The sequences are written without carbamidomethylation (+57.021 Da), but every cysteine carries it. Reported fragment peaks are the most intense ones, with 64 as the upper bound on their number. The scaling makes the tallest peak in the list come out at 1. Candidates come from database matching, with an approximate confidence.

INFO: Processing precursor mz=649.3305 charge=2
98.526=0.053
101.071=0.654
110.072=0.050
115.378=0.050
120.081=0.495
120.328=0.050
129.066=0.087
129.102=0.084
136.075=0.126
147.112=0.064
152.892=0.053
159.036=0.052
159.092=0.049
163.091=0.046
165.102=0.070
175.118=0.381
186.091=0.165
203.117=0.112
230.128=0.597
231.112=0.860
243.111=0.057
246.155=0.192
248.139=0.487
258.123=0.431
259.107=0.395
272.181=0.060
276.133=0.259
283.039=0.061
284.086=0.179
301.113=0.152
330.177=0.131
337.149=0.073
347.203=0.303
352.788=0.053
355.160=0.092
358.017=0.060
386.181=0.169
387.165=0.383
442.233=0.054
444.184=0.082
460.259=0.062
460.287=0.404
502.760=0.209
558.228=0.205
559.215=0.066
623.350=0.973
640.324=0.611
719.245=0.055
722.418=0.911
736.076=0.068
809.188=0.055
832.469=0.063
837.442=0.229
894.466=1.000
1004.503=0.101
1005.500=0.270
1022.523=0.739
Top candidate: QFQGDVYLTAR
Reliability: confident
PTMs: none; Elemental formula: C58H88N16O18; Theoretical neutral mass: 1296.6463 Da; Precursor mass error: +0.2 ppm; Explained intensity: 74%; Backbone bonds with an ion: 9 of 10; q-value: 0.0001; Observed mass: 1296.646 Da
Peak annotations:
98.526=0.053 <unassigned>
101.071=0.654 <a1>
110.072=0.050 <unassigned>
115.378=0.050 <unassigned>
120.081=0.495 <imm(F)>
120.328=0.050 <unassigned>
129.066=0.087 <unassigned>
129.102=0.084 <unassigned>
136.075=0.126 <imm(Y)>
147.112=0.064 <unassigned>
152.892=0.053 <unassigned>
159.036=0.052 <unassigned>
159.092=0.049 <unassigned>
163.091=0.046 <unassigned>
165.102=0.070 <unassigned>
175.118=0.381 <y1>
186.091=0.165 <unassigned>
203.117=0.112 <unassigned>
230.128=0.597 <unassigned>
231.112=0.860 <unassigned>
243.111=0.057 <unassigned>
246.155=0.192 <y2>
248.139=0.487 <a2>
258.123=0.431 <b2-H2O>
259.107=0.395 <b2-NH3>
272.181=0.060 <unassigned>
276.133=0.259 <b2>
283.039=0.061 <unassigned>
284.086=0.179 <unassigned>
301.113=0.152 <int. QGD>
330.177=0.131 <y3-NH3>
337.149=0.073 <unassigned>
347.203=0.303 <y3>
352.788=0.053 <unassigned>
355.160=0.092 <unassigned>
358.017=0.060 <unassigned>
386.181=0.169 <b3-H2O>
387.165=0.383 <b3-NH3>
442.233=0.054 <unassigned>
444.184=0.082 <b4-NH3>
460.259=0.062 <unassigned>
460.287=0.404 <y4>
502.760=0.209 <y9-H2O^2>
558.228=0.205 <b5-H2O>
559.215=0.066 <b5-NH3>
623.350=0.973 <y5>
640.324=0.611 <prec-H2O^2>
719.245=0.055 <unassigned>
722.418=0.911 <y6>
736.076=0.068 <unassigned>
809.188=0.055 <unassigned>
832.469=0.063 <unassigned>
837.442=0.229 <y7>
894.466=1.000 <y8>
1004.503=0.101 <unassigned>
1005.500=0.270 <y9-NH3>
1022.523=0.739 <y9>

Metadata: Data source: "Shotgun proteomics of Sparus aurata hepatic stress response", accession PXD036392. The specimen is from Sparus aurata. Experimental condition: material: liver; trial: overcrowding; time: 54 days. Digestion: trypsin. The spectra were recorded on Q Exactive.